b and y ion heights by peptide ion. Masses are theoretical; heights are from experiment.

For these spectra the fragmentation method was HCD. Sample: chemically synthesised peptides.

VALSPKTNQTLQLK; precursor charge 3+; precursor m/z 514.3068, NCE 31
147.113  70 (y1+)
171.113  220 (b2+)
260.197  70 (y2+)
284.197  30 (b3+)
371.229  40 (b4+)
388.255  30 (y3+)
501.340  40 (y4+)
537.319  30 (y9++)
577.332  100 (b11++)
585.846  999 (y10++)
602.387  80 (y5+)
629.362  310 (y11++)
685.904  40 (y12++)
730.446  50 (y6+)
1073.631  30 (y9+)
1170.684  50 (y10+)

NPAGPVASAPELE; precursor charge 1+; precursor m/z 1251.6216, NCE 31
212.103  230 (b2+)
261.145  100 (y2+)
283.140  170 (b3+)
340.162  240 (b4+)
487.240  999 (y4+)
536.283  410 (b6+)
558.277  210 (y5+)
607.320  519 (b7+)
645.309  40 (y6+)
694.352  280 (b8+)
716.346  60 (y7+)
765.389  579 (b9+)
912.467  150 (y9+)
969.489  160 (y10+)
991.484  40 (b11+)
1104.568  60 (b12+)
1137.579  190 (y12+)

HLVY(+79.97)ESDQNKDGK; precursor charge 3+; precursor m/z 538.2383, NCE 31
147.113  110 (y1+)
204.134  999 (y2+)
251.150  679 (b2+)
319.161  190 (y3+)
345.182  100 (y6++)
350.219  360 (b3+)
361.649  20 (b5++)
402.696  90 (y7++)
405.165  20 (b6++)
446.212  130 (y8++)
447.256  110 (y4+)
561.299  180 (y5+)
593.248  300 (b4+)
632.248  190 (y10++)
681.782  519 (y11++)
689.358  120 (y6+)
705.290  829 (b11++)
722.291  330 (b5+)
733.801  30 (b12++)
738.324  290 (y12++)
804.385  100 (y7+)
809.323  90 (b6+)
891.417  110 (y8+)
924.350  350 (b7+)
1020.459  80 (y9+)
1052.408  90 (b8+)
1166.451  60 (b9+)
1263.489  50 (y10+)

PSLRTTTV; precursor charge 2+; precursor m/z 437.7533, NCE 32
118.086  190 (y1+)
185.092  70 (b2+)
219.134  150 (y2+)
227.642  20 (b4++)
328.690  70 (b6++)
379.214  70 (b7++)
454.277  40 (b4+)
555.325  30 (b5+)
577.330  70 (y5+)
656.373  160 (b6+)
690.414  300 (y6+)
757.420  120 (b7+)
777.446  999 (y7+)

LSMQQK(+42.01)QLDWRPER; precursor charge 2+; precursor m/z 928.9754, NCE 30
175.119  170 (y1+)
401.214  210 (y3+)
460.222  20 (b4+)
557.315  30 (y4+)
588.281  70 (b5+)
743.395  999 (y5+)
758.387  70 (b6+)
763.397  20 (y11++)
828.917  20 (y12++)
858.422  30 (y6+)
872.433  50 (y13++)
886.445  60 (b7+)
999.529  20 (b8+)
1114.556  210 (b9+)
1456.737  70 (b11+)
1682.832  30 (b13+)

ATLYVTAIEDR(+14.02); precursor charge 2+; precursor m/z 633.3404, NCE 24
173.092  80 (b2+)
189.135  30 (y1+)
286.176  140 (b3+)
304.162  50 (y2+)
409.224  10 (y7++)
433.204  150 (y3+)
449.239  240 (b4+)
490.756  40 (y8++)
546.288  280 (y4+)
547.298  150 (y9++)
548.308  160 (b5+)
597.822  20 (y10++)
617.325  320 (y5+)
649.356  50 (b6+)
718.373  999 (y6+)
720.393  40 (b7+)
817.441  679 (y7+)
833.477  20 (b8+)
962.519  20 (b9+)
980.505  509 (y8+)
1093.589  120 (y9+)

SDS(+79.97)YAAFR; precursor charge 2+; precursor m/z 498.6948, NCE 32
175.119  180 (y1+)
203.066  160 (b2+)
322.187  140 (y2+)
370.065  30 (b3+)
393.224  529 (y3+)
464.262  999 (y4+)
627.325  350 (y5+)
794.323  40 (y6+)

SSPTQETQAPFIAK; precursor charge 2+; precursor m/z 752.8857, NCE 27
147.113  30 (y1+)
175.071  10 (b2+)
218.150  80 (y2+)
331.234  20 (y3+)
373.172  20 (b4+)
501.230  10 (b5+)
566.803  30 (y10++)
575.355  150 (y5+)
617.327  20 (y11++)
630.273  30 (b6+)
646.392  110 (y6+)
665.854  999 (y12++)
709.370  40 (y13++)
774.451  60 (y7+)
875.499  170 (y8+)
930.416  30 (b9+)
1004.541  150 (y9+)
1132.600  70 (y10+)
1233.647  40 (y11+)
1287.622  10 (b12+)
1330.700  20 (y12+)

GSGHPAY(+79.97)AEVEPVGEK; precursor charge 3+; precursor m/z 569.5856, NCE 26
145.061  30 (b2+)
147.113  40 (y1+)
265.153  180 (y5++)
333.177  190 (y3+)
339.141  50 (b4+)
375.634  80 (b7++)
379.208  60 (y7++)
411.153  110 (b8++)
432.245  50 (y4+)
475.674  350 (b9++)
479.248  20 (y9++)
507.231  60 (b6+)
525.208  110 (b10++)
529.298  999 (y5+)
589.729  50 (b11++)
658.341  529 (y6+)
684.808  70 (y12++)
750.261  160 (b7+)
757.409  320 (y7+)
781.848  70 (y14++)
821.298  180 (b8+)
886.452  70 (y8+)
950.340  609 (b9+)
957.489  30 (y9+)
1049.409  130 (b10+)
1178.451  80 (b11+)

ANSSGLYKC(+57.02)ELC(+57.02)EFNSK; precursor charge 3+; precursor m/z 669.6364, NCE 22
147.113  30 (y1+)
186.087  539 (b2+)
234.145  40 (y2+)
273.119  170 (b3+)
348.188  30 (y3+)
360.151  40 (b4+)
392.668  80 (y6++)
417.173  10 (b5+)
449.210  60 (y7++)
495.256  90 (y4+)
530.257  40 (b6+)
555.748  60 (b10++)
593.747  40 (y9++)
612.290  70 (b11++)
624.299  160 (y5+)
657.794  180 (y10++)
692.305  20 (b12++)
693.320  30 (b7+)
739.326  390 (y11++)
756.827  10 (b13++)
784.329  350 (y6+)
795.868  130 (y12++)
824.379  629 (y13++)
867.895  470 (y14++)
897.413  90 (y7+)
911.411  999 (y15++)
968.432  70 (y16++)
981.446  10 (b9+)
1026.456  20 (y8+)
1110.488  40 (b10+)
1186.487  30 (y9+)
1223.573  20 (b11+)

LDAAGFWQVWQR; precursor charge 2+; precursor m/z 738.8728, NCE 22
175.119  240 (y1+)
229.118  240 (b2+)
300.155  490 (b3+)
303.178  300 (y2+)
371.193  340 (b4+)
428.214  130 (b5+)
451.735  20 (y6++)
489.257  769 (y3+)
525.269  20 (y7++)
553.780  30 (y8++)
575.282  380 (b6+)
588.325  430 (y4+)
589.299  190 (y9++)
624.817  380 (y10++)
682.331  70 (y11++)
716.384  599 (y5+)
761.362  220 (b7+)
889.420  160 (b8+)
902.463  999 (y6+)
988.489  280 (b9+)
1049.532  300 (y7+)
1106.553  809 (y8+)
1174.568  70 (b10+)
1177.590  210 (y9+)
1248.627  90 (y10+)
1302.627  70 (b11+)
1363.654  30 (y11+)